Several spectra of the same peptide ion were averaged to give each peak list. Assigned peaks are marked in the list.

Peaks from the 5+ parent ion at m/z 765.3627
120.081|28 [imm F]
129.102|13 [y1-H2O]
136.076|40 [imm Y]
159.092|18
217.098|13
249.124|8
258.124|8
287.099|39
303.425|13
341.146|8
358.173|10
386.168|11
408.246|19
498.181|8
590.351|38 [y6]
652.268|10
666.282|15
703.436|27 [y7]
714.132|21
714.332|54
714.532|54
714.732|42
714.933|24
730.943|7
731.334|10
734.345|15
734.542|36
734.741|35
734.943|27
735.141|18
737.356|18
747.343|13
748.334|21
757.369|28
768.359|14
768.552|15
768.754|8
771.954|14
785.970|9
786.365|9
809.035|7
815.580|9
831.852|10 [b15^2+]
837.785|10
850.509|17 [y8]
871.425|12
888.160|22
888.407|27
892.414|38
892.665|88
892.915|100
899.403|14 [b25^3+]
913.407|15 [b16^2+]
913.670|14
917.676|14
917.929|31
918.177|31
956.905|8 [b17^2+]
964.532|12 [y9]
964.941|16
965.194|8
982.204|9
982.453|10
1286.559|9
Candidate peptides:
  KGNTSLYDHNDNTSDYSKNGAGIENYNFITTAGLK (0.60)

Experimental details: The sample was sourced from Escherichia coli. Fragmentation = HCD.